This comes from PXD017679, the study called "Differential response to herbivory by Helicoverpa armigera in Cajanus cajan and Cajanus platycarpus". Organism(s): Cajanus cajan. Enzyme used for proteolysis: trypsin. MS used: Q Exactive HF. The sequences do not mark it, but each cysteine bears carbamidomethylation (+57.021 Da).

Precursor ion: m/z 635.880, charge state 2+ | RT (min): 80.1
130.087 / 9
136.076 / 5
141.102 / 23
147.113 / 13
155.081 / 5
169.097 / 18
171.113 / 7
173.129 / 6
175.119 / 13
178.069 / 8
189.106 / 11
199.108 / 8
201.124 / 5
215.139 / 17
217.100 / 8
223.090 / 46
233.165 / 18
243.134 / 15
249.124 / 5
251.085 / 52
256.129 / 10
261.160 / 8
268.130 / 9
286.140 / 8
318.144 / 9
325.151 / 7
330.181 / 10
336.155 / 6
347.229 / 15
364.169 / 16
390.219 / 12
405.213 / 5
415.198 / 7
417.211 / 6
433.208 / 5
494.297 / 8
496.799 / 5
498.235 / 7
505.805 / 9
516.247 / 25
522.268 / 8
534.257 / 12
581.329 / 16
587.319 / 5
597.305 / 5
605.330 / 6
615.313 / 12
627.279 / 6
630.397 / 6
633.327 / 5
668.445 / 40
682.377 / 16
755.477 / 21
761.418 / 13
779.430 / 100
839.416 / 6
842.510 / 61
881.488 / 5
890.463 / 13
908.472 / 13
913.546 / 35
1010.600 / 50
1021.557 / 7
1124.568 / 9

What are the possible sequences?
IFPASSPAILVR
Confidence in the match: 0.99

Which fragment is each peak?
y(1) (175.119) | y(6) (668.445) | y(7) (755.477) | y(8) (842.510) | y(9) (913.546) | y(10) (1010.600) | y(10)++ (505.805) | b(2) (261.160) | y(10)-H2O++ (496.799) | a(2) (233.165) | internal PAS (256.129)

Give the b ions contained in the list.
b2.

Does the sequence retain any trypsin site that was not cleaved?
Missed cleavages: none.

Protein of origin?
Glutathione synthetase (KK1_010506, A0A151TW22), residues 429 to 440.

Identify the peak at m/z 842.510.
The identity of the m/z 842.510 peak is y(8): the last 8 residues (SSPAILVR), charge 1+.